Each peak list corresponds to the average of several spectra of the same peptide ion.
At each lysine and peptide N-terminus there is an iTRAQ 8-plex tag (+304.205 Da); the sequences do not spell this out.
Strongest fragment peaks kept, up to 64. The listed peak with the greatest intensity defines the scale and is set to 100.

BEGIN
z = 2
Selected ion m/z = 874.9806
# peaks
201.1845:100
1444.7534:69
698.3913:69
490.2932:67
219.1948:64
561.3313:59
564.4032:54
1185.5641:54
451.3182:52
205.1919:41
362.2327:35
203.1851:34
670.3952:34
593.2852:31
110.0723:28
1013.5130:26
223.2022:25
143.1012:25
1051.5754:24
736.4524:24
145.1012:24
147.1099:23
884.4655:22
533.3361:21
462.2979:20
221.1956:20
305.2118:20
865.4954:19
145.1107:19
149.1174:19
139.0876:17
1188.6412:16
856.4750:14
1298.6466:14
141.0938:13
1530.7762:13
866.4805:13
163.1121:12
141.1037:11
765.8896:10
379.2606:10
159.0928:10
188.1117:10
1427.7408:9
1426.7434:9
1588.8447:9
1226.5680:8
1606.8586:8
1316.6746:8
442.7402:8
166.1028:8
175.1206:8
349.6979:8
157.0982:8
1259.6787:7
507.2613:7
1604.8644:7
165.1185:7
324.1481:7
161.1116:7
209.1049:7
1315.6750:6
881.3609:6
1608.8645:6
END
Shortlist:
1) GQAHWEGDIK (99%)
Modified residues: only the fixed ones; Intensity explained: 52%; Organism: Escherichia coli
Ions assigned:
  451.3182 y1
  564.4032 y2
  736.4524 y4
  865.4954 y5
  1051.5754 y6
  1188.6412 y7
  1259.6787 y8
  362.2327 b1
  490.2932 b2
  561.3313 b3
  698.3913 b4
  884.4655 b5
  442.7402 b5++
  1013.5130 b6
  507.2613 b6++
  1185.5641 b8
  593.2852 b8++
  1298.6466 b9
  462.2979 a2
  533.3361 a3
  670.3952 a4
  856.4750 a5
  209.1049 int AH
  324.1481 int HW
  110.0723 immonium H
  159.0928 immonium W
  305.2118 tag ion

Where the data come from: The analysed material came from Escherichia coli. The fragments were produced by HCD.